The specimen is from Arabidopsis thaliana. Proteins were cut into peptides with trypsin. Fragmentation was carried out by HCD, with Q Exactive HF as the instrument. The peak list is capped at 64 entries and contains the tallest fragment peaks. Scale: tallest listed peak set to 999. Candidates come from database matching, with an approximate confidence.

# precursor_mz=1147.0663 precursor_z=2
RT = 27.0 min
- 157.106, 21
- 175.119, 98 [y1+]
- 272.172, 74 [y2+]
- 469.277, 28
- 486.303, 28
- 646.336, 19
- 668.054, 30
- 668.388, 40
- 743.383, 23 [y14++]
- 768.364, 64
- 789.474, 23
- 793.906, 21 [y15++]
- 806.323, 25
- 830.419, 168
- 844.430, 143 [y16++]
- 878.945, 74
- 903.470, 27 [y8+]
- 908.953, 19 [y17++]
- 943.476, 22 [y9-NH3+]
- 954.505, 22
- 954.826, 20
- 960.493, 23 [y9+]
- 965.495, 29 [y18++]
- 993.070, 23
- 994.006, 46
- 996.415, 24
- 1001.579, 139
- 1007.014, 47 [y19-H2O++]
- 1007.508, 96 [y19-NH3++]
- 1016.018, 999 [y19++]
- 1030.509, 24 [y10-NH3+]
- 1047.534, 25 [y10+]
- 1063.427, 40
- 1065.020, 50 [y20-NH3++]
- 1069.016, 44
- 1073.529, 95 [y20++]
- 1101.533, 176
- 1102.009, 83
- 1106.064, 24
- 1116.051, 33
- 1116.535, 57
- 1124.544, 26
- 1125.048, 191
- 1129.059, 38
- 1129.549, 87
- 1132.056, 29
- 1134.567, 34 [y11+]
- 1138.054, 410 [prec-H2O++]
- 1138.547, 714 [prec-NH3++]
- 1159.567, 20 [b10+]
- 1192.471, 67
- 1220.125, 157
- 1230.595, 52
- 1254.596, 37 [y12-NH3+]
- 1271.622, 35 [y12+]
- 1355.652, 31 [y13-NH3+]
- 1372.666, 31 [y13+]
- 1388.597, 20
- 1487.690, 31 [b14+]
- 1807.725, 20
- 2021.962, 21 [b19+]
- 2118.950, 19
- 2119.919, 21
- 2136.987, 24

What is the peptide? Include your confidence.
- FN[Deamidated]TLETTLTHSSGPASYGRPR - 99%

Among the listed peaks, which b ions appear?
b10, b14 and b19.

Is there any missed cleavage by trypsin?
No, none.